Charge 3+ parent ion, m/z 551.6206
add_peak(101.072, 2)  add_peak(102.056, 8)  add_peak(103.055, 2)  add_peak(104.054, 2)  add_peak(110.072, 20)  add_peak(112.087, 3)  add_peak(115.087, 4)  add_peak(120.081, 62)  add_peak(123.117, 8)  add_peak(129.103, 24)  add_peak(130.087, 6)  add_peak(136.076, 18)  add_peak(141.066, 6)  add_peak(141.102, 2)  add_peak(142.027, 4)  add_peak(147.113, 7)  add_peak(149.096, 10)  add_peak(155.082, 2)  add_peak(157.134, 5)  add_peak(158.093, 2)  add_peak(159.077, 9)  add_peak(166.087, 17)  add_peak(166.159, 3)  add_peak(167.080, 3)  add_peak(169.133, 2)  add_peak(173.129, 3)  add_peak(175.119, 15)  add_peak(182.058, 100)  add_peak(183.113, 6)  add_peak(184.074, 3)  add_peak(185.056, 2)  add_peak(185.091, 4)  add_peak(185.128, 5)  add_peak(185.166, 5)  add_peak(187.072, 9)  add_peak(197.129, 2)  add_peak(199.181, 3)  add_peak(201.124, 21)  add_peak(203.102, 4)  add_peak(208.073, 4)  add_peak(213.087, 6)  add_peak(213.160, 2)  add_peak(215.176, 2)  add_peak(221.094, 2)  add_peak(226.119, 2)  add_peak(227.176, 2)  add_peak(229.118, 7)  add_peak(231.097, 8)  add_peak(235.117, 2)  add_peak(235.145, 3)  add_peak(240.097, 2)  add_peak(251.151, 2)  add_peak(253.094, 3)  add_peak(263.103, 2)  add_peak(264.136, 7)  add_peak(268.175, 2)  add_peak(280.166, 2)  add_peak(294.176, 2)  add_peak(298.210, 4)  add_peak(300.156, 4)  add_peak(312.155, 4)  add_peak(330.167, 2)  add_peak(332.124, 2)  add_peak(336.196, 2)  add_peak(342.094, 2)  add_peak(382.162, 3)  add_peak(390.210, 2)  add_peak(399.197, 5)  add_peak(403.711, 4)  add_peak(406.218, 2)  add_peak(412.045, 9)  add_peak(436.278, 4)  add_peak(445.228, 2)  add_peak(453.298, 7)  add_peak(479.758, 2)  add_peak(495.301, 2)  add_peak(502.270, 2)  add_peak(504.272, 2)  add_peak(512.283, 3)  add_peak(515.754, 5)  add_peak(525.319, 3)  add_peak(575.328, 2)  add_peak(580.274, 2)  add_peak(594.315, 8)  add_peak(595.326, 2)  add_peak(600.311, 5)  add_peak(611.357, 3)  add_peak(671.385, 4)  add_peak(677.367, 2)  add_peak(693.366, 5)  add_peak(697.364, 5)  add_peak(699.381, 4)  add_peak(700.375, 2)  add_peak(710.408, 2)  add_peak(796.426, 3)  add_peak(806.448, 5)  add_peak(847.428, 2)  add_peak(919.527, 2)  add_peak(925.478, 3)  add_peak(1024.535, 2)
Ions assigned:
immonium E: 102.056
immonium H: 110.072
y1-H2O: 129.103
y1-NH3: 130.087
y1: 147.113
a2: 159.077
b2: 187.072
b3: 300.156
y8-NH3++: 390.210
y5: 525.319
y13++: 677.367
y7: 697.364
y8: 796.426
y9: 925.478
y10: 1024.535
Rank 1: GELVTEVEVGDHAGIK [0.90]
Mods: none
Molecular formula: C71H117N19O26
Theoretical neutral mass: 1651.8417 Da
Mass error: -1.1 ppm
Share of listed intensity explained: 17%
Cleavages seen: 8 of 15
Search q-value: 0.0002
Protein: Alcohol dehydrogenase 1 (adh-1, Q9P6C8)
Organism: Neurospora crassa
Residues the ladder does not order: G1-E2, V4-E6, G10-D11, H12-I15

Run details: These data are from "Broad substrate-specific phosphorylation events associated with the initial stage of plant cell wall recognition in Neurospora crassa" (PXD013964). Source organism: Neurospora crassa. The protein sample was treated with trypsin for digestion. Instrument of acquisition: Q Exactive.